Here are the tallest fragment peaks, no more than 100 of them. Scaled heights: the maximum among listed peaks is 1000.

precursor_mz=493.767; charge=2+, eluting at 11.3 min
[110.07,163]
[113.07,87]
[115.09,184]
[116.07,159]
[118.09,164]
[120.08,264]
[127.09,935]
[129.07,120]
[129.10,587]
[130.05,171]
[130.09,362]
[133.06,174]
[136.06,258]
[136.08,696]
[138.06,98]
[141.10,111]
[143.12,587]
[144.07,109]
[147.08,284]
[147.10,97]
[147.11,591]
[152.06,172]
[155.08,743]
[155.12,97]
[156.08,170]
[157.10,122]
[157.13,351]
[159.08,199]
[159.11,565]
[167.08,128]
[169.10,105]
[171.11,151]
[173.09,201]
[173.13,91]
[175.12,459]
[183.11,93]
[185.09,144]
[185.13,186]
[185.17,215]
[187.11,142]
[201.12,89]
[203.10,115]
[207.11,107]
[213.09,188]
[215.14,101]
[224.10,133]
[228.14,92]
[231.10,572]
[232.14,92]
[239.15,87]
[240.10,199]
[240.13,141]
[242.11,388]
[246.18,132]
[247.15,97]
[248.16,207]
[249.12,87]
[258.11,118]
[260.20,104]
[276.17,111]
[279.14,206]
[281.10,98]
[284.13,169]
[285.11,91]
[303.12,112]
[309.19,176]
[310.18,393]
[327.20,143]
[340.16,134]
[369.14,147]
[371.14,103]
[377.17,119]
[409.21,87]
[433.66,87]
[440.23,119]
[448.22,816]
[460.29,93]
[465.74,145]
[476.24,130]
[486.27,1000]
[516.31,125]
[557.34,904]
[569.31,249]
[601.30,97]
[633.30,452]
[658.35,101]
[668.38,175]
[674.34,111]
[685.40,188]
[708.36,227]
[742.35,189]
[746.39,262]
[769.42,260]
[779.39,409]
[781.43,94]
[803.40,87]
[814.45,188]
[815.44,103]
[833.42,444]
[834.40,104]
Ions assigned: 175.12 [y1]; 276.17 [y2]; 460.29 [y4]; 557.34 [y5]; 685.40 [y6]; 814.45 [y7]; 173.09 [b2]; 668.38 [y6-NH3]; 155.08 [b2-H2O]; 284.13 [b3-H2O]
Matches: {"ATEQPAITR": "probable, 90%"}
Explained intensity: 14% | Measured neutral mass: 985.519 Da | Stretches of unproven order: A1-T2, A6-I7
Another precursor seems to contribute: GPSIM(+15.99)PGGQK/2 at m/z 494.25, with 147.11 [y1]; 242.11 [b3]; 486.27 [y5]; 633.30 [y6]; 746.39 [y7]; 833.42 [y8]

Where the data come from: The proteins underwent trypsin digestion. Spectra were recorded on Orbitrap Exploris 240 using HCD fragmentation.